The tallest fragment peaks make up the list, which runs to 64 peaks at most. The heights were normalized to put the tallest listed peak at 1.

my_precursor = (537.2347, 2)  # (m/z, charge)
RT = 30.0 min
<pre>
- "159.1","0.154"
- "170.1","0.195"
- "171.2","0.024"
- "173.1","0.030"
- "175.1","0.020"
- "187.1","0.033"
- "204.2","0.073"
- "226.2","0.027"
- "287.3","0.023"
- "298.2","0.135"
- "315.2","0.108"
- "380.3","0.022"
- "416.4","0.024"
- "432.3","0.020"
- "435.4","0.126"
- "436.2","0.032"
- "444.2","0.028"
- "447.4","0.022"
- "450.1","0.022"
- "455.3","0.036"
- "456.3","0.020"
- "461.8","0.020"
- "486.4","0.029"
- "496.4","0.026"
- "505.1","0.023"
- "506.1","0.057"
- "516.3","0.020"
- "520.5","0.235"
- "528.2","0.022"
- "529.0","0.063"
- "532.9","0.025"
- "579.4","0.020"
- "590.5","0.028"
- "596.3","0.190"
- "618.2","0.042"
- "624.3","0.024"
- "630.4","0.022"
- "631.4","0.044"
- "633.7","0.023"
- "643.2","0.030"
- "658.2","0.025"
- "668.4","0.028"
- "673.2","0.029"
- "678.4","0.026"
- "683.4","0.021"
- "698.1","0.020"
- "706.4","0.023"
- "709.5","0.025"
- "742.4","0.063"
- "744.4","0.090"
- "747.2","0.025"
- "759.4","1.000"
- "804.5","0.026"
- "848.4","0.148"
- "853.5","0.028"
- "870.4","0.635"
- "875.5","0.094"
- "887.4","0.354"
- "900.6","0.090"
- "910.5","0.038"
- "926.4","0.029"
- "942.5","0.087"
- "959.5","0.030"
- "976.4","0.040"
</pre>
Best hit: WQYC(cam)FNR [98%]
Modifications: carbamidomethylation on C4
Chemical formula: C49H64N14O12S
Calculated monoisotopic mass: 1072.4549 Da
Cleavages seen: 4 of 6
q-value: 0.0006
Measured neutral mass: 1072.455 Da
Peak labels: 175.1: y(1), 287.3: a(2), 298.2: b(2)-NH3, 315.2: b(2), 596.3: y(4), 759.4: y(5), 870.4: y(6)-NH3, 887.4: y(6)

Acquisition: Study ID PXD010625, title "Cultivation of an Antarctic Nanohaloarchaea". Proteins were digested with trypsin. These spectra were measured on Orbitrap Fusion Lumos. The fragment scans are low resolution (about ±0.5 m/z).